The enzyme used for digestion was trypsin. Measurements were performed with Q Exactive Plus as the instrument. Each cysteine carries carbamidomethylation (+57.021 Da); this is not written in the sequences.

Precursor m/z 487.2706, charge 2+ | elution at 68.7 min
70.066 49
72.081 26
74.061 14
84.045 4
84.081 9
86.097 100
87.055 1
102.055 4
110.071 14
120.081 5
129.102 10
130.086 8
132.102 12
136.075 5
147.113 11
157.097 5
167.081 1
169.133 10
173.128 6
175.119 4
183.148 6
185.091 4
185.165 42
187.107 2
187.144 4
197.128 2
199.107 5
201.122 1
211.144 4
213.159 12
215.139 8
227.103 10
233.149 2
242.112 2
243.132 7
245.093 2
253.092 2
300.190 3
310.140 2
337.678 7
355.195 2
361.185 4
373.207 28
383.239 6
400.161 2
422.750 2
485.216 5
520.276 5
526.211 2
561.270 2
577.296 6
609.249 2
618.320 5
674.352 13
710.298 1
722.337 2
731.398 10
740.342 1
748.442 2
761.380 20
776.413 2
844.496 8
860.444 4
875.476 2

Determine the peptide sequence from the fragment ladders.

Charge 2+ and m/z 487.2706 put the neutral mass of the precursor at 972.527 Da.

Take water plus a proton (19.018) as the start and read the y series from the C-terminus:
y1 147.113: +128.095 = K
y3 373.207: +226.094 = a gap that may be E + P (this step gives no order)
y4 520.276: +147.069 = F
y5 577.296: +57.020 = G
y6 674.352: +97.056 = P
y7 761.380: +87.028 = S
y8 860.444: +99.064 = V
The gap from the last y ion to the whole peptide (MH+) is 113.09, which corresponds to L/I

The b-ion series, read from the N-terminus, with a start of 1.007 (one proton):
b2 213.159: +212.152 = a gap that may be L/I + V (this step gives no order)
b3 300.190: +87.031 = S

That gives LVSPGF[226.094]K; these steps do not settle the rest. Any L could be I.

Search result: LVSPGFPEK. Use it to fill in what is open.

226.094 = PE (calculated 226.095)
Whole peptide: calculated 972.528 Da, measured 972.527.

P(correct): 99%
Assignments: 70.066 -> imm P, 72.081 -> imm V, 84.045 -> imm E-H2O, 84.081 -> imm K-NH3, 86.097 -> imm L/I, 102.055 -> imm E, 120.081 -> imm F, 129.102 -> y1-H2O, 130.086 -> y1-NH3, 147.113 -> y1, 157.097 -> SP-CO internal, 167.081 -> SP-H2O internal, 185.091 -> SP internal, 185.165 -> a2, 187.107 -> VS internal, 199.107 -> PE-CO internal, 213.159 -> b2, 227.103 -> PE internal, 242.112 -> SPG internal, 300.190 -> b3, 337.678 -> y6++, 355.195 -> y3-H2O, 373.207 -> y3, 520.276 -> y4, 577.296 -> y5, 674.352 -> y6, 761.380 -> y7, 860.444 -> y8